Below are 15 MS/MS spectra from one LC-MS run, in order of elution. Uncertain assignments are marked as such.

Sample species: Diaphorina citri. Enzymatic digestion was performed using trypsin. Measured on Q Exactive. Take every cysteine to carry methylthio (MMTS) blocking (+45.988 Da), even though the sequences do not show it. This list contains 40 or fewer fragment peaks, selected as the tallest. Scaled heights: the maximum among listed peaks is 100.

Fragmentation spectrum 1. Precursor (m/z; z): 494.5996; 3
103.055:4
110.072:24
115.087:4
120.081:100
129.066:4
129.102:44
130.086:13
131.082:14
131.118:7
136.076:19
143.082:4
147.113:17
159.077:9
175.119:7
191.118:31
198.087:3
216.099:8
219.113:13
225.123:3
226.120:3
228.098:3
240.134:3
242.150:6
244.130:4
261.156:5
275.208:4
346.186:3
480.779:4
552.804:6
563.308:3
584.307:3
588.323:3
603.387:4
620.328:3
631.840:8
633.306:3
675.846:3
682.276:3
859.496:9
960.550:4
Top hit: FASAGSTGAQSQIKK at M+1 (secure, 99%)
Precursor neutral mass: 1480.777 Da (M+1 peak)
What each peak is: y1 147.113, y2 275.208, y5 603.387, y8 859.496, y9 960.550, y9++ 480.779, y11++ 552.804, y12++ 588.323, y13++ 631.840, b2 219.113, y1-H2O 129.102, y1-NH3 130.086, a2 191.118, internal AG 129.066, internal AS-CO 131.082, internal AS 159.077, internal QS-H2O 198.087, internal QS 216.099, internal QI 242.150, imm F 120.081

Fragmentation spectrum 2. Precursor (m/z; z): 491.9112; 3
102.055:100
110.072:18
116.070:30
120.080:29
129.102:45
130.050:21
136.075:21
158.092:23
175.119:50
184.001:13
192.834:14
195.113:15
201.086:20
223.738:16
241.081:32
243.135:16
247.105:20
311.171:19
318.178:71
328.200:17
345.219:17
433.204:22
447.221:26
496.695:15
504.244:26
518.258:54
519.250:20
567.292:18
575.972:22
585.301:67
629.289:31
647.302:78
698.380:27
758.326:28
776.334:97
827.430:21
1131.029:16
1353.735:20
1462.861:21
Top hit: KAQQELEEAEE(+14.02)R (probable, 85%)
Precursor neutral mass: 1472.712 Da
What each peak is: y1 175.119, y2 318.178, y3 447.221, y4 518.258, y5 647.302, b3 328.200, b5 585.301, b6 698.380, b7 827.430, y1-NH3 158.092, y5-H2O 629.289, y6-H2O 758.326, b3-NH3 311.171, b5-H2O 567.292, internal EA 201.086, internal EL 243.135, imm E 102.055

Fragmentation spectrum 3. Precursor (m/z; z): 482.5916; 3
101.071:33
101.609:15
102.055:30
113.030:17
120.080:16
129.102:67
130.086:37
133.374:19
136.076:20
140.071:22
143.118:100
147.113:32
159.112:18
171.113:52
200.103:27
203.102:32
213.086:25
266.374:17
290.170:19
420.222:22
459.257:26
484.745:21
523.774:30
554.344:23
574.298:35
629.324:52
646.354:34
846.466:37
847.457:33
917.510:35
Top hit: VAQTEASLAREE(+14.02)K (favoured, 65%); alternatively VAQTEASLARE(+14.02)EK (outside chance, 15%); alternatively VAQTEASLAR(+14.02)EEK (outside chance, 5%)
Localization is not certain.
Precursor neutral mass: 1444.753 Da
What each peak is, taking the likeliest candidate: y1 147.113, y2 290.170, y5 646.354, y7 846.466, y8 917.510, y8++ 459.257, y9++ 523.774, y10++ 574.298, b2 171.113, y1-H2O 129.102, y1-NH3 130.086, y5-NH3 629.324, a2 143.118, internal AQ 200.103, imm Q 101.071, imm E 102.055

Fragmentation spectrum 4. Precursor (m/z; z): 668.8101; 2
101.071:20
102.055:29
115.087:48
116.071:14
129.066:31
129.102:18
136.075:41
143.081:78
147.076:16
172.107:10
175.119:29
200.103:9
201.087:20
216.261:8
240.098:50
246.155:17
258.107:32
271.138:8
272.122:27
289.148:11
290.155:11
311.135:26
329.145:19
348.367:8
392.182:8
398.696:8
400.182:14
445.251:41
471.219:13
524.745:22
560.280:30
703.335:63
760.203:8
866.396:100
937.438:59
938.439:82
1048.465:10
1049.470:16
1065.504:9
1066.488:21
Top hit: AAEQAYE(+14.02)DAQAR (probable, 90%)
Precursor neutral mass: 1335.606 Da
What each peak is: y1 175.119, y2 246.155, y4 445.251, y5 560.280, y6 703.335, y7 866.396, y8 937.438, y9 1065.504, b2 143.081, b3 272.122, b4 400.182, b5 471.219, y9-NH3 1048.465, a2 115.087, internal QA-CO 172.107, internal QA 200.103, internal AE 201.087, internal EQ-H2O 240.098, internal EQ 258.107, internal AQA 271.138, internal AEQ-H2O 311.135, internal AEQ 329.145, imm Q 101.071, imm E 102.055, imm Y 136.075

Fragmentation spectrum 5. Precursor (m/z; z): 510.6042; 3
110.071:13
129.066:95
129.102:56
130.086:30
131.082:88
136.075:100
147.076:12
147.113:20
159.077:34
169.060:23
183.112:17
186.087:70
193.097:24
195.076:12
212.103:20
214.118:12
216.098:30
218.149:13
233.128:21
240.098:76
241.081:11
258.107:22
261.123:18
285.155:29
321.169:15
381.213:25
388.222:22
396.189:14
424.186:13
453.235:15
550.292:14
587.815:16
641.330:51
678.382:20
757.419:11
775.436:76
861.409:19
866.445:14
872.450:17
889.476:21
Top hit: EQVGQVNPPKYE(+14.02)K (probable, 85%)
Precursor neutral mass: 1528.791 Da
What each peak is: y1 147.113, y3 453.235, y5 678.382, y6 775.436, y6++ 388.222, y7 889.476, b2 258.107, b6 641.330, y1-H2O 129.102, y1-NH3 130.086, y6-H2O 757.419, y7-NH3 872.450, y9-NH3++ 550.292, b2-H2O 240.098, b2-NH3 241.081, b4-H2O 396.189, internal GQ 186.087, internal NP 212.103, internal VN 214.118, internal QVG 285.155, imm Y 136.075

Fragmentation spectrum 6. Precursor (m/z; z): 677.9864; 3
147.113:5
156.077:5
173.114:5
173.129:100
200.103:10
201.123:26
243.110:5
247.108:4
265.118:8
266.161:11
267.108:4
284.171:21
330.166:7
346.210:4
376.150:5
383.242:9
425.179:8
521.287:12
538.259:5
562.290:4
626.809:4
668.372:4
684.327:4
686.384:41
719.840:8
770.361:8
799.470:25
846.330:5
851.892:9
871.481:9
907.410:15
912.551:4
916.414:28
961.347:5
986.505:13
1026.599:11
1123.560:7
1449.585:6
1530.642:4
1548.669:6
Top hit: TVEYTADEHN(+0.98)GFNAVVHK (probable, 90%); alternatively TVEYTADEHNGFN(+0.98)AVVHK (outside chance, 5%)
Localization is not certain.
Precursor neutral mass: 2030.937 Da
What each peak is, taking the likeliest candidate: y1 147.113, y2 284.171, y3 383.242, y8 871.481, y9 986.505, y10 1123.560, y10++ 562.290, y11++ 626.809, y12++ 684.327, y13++ 719.840, y14++ 770.361, y15++ 851.892, y16++ 916.414, b2 201.123, b3 330.166, y2-H2O 266.161, y16-H2O++ 907.410, a2 173.129, internal YT-H2O 247.108, internal YT 265.118, internal EH 267.108

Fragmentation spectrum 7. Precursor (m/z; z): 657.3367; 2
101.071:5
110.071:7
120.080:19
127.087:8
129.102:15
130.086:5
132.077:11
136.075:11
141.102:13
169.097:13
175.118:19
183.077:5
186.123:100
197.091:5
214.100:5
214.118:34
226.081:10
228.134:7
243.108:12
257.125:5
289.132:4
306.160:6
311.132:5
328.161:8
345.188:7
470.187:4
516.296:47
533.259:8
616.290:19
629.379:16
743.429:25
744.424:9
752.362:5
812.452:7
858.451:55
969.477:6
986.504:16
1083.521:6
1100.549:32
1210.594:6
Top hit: NVNQN(+0.98)NLPIMR (probable, 95%); alternatively NVNQNN(+0.98)LPIMR (outside chance, 5%)
Localization is not certain.
Precursor neutral mass: 1312.659 Da
What each peak is, taking the likeliest candidate: y1 175.118, y2 306.160, y4 516.296, y5 629.379, y6 743.429, y7 858.451, y8 986.504, y9 1100.549, b2 214.118, b3 328.161, y2-NH3 289.132, y8-NH3 969.477, y9-NH3 1083.521, b2-NH3 197.091, b3-NH3 311.132, a2 186.123, internal NL 228.134, internal NQ 243.108, imm Q 101.071

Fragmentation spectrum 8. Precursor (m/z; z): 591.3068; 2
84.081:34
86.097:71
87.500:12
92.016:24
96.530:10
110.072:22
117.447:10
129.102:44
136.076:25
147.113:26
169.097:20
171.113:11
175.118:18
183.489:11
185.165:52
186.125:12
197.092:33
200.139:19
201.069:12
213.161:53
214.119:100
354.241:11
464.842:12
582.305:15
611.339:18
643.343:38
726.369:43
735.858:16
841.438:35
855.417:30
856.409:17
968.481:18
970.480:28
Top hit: VNLEN(+0.98)STYLK (secure, 99%)
Precursor neutral mass: 1180.599 Da
What each peak is: y1 147.113, y5 611.339, y6 726.369, y7 855.417, y8 968.481, b2 214.119, y1-H2O 129.102, b2-NH3 197.092, a2 186.125, precursor-H2O++ 582.305, imm K-NH3 84.081, imm L/I 86.097, imm Y 136.076

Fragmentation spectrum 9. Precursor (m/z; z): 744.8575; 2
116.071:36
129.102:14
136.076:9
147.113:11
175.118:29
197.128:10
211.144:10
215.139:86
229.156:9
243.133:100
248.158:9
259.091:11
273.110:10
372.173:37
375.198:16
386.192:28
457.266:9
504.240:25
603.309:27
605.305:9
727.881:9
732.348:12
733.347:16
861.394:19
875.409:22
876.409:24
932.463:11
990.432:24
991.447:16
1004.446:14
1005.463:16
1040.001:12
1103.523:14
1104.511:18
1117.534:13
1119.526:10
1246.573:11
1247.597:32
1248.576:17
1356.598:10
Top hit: IEELEE(+14.02)EVEAER (outside chance, 35%); alternatively IEELE(+14.02)EEVEAER (outside chance, 30%); alternatively IEE(+14.02)LEEEVEAER (outside chance, 20%)
Localization is not certain.
Precursor neutral mass: 1487.700 Da
What each peak is, taking the likeliest candidate: y1 175.118, y3 375.198, y4 504.240, y5 603.309, y6 732.348, y7 875.409, y8 1004.446, y9 1117.534, y10 1246.573, b2 243.133, b3 372.173, a2 215.139, internal EE 259.091, internal EE(+14.02) 273.110, internal LEE(+14.02) 386.192, y7 isotope 876.409

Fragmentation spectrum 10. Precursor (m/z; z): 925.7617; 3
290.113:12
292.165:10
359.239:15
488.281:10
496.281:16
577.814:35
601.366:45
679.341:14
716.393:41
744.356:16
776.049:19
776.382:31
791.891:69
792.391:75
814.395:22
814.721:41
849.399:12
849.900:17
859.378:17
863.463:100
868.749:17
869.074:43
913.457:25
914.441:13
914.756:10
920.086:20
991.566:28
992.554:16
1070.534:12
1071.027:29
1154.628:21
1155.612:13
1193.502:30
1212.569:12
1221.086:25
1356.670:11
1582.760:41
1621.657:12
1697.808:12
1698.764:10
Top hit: GNYN(+0.98)GESNIKDPESDYKFDLELAR (favoured, 75%); alternatively GNYNGESN(+0.98)IKDPESDYKFDLELAR (outside chance, 15%)
Localization is not certain.
Precursor neutral mass: 2774.263 Da
What each peak is, taking the likeliest candidate: y3 359.239, y4 488.281, y5 601.366, y6 716.393, y7 863.463, y8 991.566, y8++ 496.281, y9 1154.628, y9++ 577.814, y11 1356.670, y13 1582.760, y13++ 791.891, y14 1697.808, y14++ 849.399, y15++ 913.457, y18++ 1070.534, y21++ 1221.086, b11 1193.502, b15 1621.657, y21-NH3++ 1212.569, precursor-NH3+++ 920.086, internal YK 292.165, y13++ isotope 792.391, y14++ isotope 849.900, y18++ isotope 1071.027

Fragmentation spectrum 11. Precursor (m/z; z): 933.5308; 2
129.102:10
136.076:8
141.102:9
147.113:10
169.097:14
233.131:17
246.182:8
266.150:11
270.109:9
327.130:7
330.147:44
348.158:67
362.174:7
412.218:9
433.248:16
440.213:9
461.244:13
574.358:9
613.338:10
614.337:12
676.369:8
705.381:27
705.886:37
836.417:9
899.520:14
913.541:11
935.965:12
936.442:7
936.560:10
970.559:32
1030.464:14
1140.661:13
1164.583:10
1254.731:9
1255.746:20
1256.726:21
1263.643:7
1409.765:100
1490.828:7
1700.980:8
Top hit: APPLYAPAPVAYAAAPVVK (uncertain, 45%)
Precursor neutral mass: 1865.047 Da
What each peak is: y1 147.113, y2 246.182, b2 169.097, b3 266.150, b6 613.338, y1-H2O 129.102, a2 141.102, imm Y 136.076

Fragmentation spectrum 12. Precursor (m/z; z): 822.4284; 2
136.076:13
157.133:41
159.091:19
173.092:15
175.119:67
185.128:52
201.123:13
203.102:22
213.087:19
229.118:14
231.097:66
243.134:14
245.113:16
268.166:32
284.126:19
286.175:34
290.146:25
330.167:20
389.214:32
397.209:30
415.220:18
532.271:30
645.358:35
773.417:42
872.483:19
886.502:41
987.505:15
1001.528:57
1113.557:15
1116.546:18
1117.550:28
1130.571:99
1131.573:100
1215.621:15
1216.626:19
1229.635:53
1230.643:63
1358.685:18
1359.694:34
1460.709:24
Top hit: LATEVEDLQLE(+14.02)VDR (probable, 90%)
Precursor neutral mass: 1642.842 Da
What each peak is: y1 175.119, y2 290.146, y3 389.214, y4 532.271, y5 645.358, y6 773.417, y7 886.502, y8 1001.528, y9 1130.571, y10 1229.635, y11 1358.685, b2 185.128, b3 286.175, b4 415.220, y9-NH3 1113.557, b3-H2O 268.166, b4-H2O 397.209, a2 157.133, internal AT 173.092, internal EV-CO 201.123, internal TE-CO 203.102, internal TE-H2O 213.087, internal EV 229.118, internal TE 231.097, internal E(+14.02)V 243.134, internal TEV 330.167, y9 isotope 1131.573, y10 isotope 1230.643

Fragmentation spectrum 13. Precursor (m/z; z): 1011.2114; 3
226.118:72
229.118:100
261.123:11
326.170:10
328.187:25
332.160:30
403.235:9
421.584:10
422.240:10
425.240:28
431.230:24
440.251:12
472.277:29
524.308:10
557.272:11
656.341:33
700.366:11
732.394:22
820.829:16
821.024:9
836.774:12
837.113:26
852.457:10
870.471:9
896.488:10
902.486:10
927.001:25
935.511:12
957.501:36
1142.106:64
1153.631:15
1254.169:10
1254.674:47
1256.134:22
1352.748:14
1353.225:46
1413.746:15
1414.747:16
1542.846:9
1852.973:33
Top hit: AIKPKDNLKPEGEFERPVKEPLGPADR at M+1 (outside chance, 35%)
Precursor neutral mass: 3030.612 Da (M+1 peak)
What each peak is: y13++ 732.394, y15++ 870.471, b16 1852.973, b16++ 927.001, b20++ 1153.631, y25-H2O++ 1414.747

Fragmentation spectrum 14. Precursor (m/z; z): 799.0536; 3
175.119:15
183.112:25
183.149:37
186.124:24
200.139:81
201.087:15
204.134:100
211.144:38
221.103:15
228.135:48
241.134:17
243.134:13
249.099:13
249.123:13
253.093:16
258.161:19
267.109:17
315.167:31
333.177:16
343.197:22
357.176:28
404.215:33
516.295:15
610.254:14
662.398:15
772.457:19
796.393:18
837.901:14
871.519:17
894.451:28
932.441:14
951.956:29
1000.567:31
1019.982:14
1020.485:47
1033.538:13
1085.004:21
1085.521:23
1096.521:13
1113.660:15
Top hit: unknown
Precursor neutral mass: 2394.139 Da

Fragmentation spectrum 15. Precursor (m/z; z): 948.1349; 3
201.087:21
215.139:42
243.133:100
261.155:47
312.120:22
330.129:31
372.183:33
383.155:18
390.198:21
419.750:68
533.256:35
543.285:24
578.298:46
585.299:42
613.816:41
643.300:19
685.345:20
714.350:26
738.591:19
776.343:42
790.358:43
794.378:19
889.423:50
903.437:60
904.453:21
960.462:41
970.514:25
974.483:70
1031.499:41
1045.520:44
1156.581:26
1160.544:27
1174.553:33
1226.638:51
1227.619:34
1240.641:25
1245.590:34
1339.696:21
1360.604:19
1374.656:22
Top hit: LEVEKDELQAALEEAEAALEQE(+14.02)ENK (favoured, 80%); alternatively LEVEKDELQAALEEAE(+14.02)AALEQEENK (outside chance, 5%)
Localization is not certain.
Precursor neutral mass: 2841.383 Da
What each peak is, taking the likeliest candidate: y2 261.155, y3 390.198, y4 533.256, y6 790.358, y7 903.437, y8 974.483, y9 1045.520, y10 1174.553, y11 1245.590, y12 1374.656, b2 243.133, b10++ 578.298, b11 1226.638, b11++ 613.816, b12 1339.696, y3-H2O 372.183, y5-H2O 643.300, a2 215.139, internal EA 201.087, internal EEA-H2O 312.120, internal EEA 330.129